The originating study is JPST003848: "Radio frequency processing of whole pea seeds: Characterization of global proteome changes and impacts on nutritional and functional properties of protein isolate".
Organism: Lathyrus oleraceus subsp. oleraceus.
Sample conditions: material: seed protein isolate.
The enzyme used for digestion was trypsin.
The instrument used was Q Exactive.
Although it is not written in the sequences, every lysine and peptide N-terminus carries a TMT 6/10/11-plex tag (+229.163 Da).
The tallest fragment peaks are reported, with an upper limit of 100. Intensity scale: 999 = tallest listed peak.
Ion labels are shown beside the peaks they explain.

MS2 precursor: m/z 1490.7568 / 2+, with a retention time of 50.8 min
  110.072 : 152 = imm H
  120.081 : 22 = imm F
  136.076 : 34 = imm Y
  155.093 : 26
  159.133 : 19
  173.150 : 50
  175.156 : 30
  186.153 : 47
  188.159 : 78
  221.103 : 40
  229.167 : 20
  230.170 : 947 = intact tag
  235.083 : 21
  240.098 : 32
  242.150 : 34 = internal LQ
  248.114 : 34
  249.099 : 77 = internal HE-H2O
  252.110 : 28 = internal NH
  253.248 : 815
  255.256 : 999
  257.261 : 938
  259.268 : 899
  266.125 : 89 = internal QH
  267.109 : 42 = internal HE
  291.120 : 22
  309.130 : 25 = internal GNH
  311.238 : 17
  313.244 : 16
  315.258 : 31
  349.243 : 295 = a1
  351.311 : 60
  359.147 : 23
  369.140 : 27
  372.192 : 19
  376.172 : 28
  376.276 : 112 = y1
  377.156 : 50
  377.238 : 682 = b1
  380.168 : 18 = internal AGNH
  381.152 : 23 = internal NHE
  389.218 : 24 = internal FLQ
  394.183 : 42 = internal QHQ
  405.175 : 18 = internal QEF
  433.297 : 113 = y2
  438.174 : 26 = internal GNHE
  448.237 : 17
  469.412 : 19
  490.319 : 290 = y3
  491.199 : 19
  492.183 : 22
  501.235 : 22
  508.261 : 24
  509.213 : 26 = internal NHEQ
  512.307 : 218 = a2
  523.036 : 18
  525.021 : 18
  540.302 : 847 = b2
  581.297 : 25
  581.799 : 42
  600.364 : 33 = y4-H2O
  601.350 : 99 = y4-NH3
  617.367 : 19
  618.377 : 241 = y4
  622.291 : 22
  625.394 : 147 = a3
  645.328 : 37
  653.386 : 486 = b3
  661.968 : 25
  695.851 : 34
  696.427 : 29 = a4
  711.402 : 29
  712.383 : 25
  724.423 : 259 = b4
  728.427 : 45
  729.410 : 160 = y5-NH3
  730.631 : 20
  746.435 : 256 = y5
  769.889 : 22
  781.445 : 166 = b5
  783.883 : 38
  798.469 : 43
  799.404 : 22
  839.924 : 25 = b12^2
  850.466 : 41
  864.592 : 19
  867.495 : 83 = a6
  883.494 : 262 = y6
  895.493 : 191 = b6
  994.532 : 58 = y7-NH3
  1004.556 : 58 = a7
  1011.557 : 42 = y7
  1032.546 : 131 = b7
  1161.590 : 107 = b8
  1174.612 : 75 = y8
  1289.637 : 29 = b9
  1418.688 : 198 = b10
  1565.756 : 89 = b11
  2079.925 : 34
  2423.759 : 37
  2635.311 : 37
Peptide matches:
1. FYLAGNHEQEFLQYQHQQGGK	99%
Modifications: only the fixed ones
Formula: C130[13C]8H200N34[15N]2O38
Theoretical neutral mass: 2979.5033 Da
Matched intensity: 59%
Cleavages seen: 20 of 20
Measured neutral mass: 2979.499 Da
Order taken from the database: none